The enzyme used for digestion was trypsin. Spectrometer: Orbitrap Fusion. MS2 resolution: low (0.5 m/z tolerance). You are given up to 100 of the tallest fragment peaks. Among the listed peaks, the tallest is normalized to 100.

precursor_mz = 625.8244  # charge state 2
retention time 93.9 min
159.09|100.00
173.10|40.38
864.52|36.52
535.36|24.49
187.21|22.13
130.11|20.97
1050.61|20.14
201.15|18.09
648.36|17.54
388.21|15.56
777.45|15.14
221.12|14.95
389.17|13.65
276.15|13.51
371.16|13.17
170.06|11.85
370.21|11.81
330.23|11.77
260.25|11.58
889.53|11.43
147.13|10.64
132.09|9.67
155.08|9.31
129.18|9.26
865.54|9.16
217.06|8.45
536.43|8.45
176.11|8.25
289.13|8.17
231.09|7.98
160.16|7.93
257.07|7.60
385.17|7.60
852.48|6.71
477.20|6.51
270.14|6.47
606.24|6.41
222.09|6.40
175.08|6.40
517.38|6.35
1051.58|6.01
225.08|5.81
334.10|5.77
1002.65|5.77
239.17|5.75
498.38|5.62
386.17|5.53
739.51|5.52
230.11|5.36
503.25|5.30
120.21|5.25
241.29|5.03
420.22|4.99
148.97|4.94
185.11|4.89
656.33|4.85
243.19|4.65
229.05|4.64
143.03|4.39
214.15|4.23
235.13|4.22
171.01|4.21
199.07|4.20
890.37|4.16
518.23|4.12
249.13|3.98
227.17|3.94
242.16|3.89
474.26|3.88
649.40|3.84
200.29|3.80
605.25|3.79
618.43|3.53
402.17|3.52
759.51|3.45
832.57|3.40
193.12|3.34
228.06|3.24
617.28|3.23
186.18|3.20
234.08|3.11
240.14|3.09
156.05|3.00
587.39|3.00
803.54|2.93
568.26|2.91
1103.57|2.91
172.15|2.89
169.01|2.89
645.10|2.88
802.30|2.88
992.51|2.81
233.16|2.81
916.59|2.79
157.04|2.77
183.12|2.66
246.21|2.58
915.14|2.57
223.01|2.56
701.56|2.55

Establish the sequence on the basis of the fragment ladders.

The neutral mass calculated from the precursor m/z 625.8244 and charge 2+ is 1249.634 Da.

Stepping through the y ions from the C-terminus, beginning from water plus a proton (19.018):
y1 147.13: +128.11 = K/Q
y2 260.25: +113.12 = L/I
y3 388.21: +127.96 = K/Q
y4 535.36: +147.15 = F
y5 648.36: +113.00 = L/I
y6 777.45: +129.09 = E
y7 864.52: +87.07 = S
y8 1050.61: +186.09 = W
MH+ minus the last y ion: 200.03 = a mass that would fit A + E, or L/I + S, or T + V

The b-ion series, read from the N-terminus, with a start of 1.007 (one proton):
b2 201.15: +200.14 = a mass that would fit A + E, or L/I + S, or T + V
b4 474.26: +273.11 = a mass that would fit C(+57.02) + L/I, or S + W

Reading, N- to C-terminus: [gap 200.14]WSELF(K/Q)L(K/Q) (unresolved stretches are given as masses). Read L as L or I.

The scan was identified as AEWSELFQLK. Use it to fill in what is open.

The gap of 200.14 is AE, calculated 200.080.
Whole peptide: calculated 1249.634 Da, measured 1249.634.

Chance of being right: 0.99
Matched peaks:
147.13,y1
260.25,y2
388.21,y3
535.36,y4
648.36,y5
777.45,y6
864.52,y7
1050.61,y8
201.15,b2
474.26,b4
129.18,y1-H2O
130.11,y1-NH3
243.19,y2-NH3
759.51,y6-H2O
183.12,b2-H2O
173.10,a2
370.21,y3-H2O or b3-NH3
120.21,F immonium
159.09,W immonium
536.43,y4 isotope
649.40,y5 isotope
865.54,y7 isotope
1051.58,y8 isotope